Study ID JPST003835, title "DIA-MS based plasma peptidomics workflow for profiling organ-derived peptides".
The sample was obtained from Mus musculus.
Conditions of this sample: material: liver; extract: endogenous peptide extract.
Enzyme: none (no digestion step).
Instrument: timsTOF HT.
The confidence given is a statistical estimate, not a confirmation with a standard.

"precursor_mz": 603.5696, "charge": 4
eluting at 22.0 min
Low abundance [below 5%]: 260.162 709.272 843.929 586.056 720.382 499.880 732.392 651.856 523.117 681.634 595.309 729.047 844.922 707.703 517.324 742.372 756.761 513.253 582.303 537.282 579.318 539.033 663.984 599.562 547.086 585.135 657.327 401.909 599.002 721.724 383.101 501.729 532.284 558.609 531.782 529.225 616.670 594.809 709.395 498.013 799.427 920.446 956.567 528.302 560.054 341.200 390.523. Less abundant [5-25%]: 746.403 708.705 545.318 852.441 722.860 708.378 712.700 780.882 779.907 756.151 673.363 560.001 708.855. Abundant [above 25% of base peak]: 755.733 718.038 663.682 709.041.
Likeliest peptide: GRLFAYPDTHRHRLGPNYLQ
Certainty: fairly confident, 90%
Elemental formula: C109H163N35O28 | Calculated mass: 2410.2407 Da | Mass error: +3.6 ppm | Share of listed intensity explained: 57% | Bonds covered: 6 of 19 | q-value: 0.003 | Measured neutral mass: 2410.249 Da | Stretches of unproven order: G1-A5, P7-D8, T9-N17
Peaks accounted for: y2 +LQ 260.162, y12(2+) 746.403, y14(2+) +PD 852.441, b5 545.318, b6 +Y 708.378, b17(3+) 663.682, b18(3+) +Y 718.038, b19(3+) +L 755.733, y14-NH3(2+) 843.929, b5-NH3 528.302, a5 517.324